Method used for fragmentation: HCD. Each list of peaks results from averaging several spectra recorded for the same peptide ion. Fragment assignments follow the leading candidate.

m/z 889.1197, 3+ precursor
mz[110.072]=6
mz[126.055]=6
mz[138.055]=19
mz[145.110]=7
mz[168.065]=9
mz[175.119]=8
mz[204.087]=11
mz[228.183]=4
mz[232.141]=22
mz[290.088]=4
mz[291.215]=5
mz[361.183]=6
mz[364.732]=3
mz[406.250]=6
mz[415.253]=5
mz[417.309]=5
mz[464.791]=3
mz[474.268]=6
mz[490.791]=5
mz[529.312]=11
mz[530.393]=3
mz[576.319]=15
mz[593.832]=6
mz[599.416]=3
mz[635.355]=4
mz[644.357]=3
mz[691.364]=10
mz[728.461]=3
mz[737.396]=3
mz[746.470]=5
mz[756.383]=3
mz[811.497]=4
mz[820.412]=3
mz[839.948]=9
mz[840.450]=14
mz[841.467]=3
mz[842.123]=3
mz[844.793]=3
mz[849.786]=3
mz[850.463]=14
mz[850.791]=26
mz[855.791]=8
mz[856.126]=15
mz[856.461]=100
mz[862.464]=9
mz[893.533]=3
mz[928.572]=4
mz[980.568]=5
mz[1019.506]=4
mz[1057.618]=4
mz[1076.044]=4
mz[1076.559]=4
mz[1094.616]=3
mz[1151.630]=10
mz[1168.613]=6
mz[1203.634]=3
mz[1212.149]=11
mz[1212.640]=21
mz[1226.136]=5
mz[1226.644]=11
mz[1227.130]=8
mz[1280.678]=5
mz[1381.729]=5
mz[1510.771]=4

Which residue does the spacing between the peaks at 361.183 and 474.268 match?
Taking the difference yields 113.085, in agreement with leucine or isoleucine (L/I), residue mass 113.084.

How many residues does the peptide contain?
The peptide is 19 residues long.

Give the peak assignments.
175.119 y_1+ +R
232.141 y_2+ +G
361.183 y_3+ +E
474.268 y_4+ +L
746.470 y_5+ +K(+144.10)
893.533 y_6+ +F
980.568 y_7+ +S
490.791 y_7++
1094.616 y_8+ +N
1151.630 y_9+ +G
576.319 y_9++
1280.678 y_10+ +E
1381.729 y_11+ +T
691.364 y_11++
1510.771 y_12+ +E
820.412 y_13++ +E
417.309 b_1+ +(+144.10)-K(+144.10)
530.393 b_2+ +L
1019.506 y_17-H3PO4++
1076.044 y_18-H3PO4++
599.416 b_3-H3PO4+
728.461 b_4-H3PO4+
364.732 b_4-H3PO4++
415.253 b_5-H3PO4++
928.572 b_6-H3PO4+
464.791 b_6-H3PO4++
1057.618 b_7-H3PO4+
529.312 b_7-H3PO4++
593.832 b_8-H3PO4++
644.357 b_9-H3PO4++
737.396 b_11-H3PO4++
1168.613 b_17-H3PO4++
856.461 p-H3PO4+++
145.110 tag ion
1076.559 y_18-H3PO4++ iso1

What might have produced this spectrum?
1. (+144.10)-K(+144.10)LS(+79.97)ETVEETEGNSFK(+144.10)LEGR 0.98

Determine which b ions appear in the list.
b1 and b2.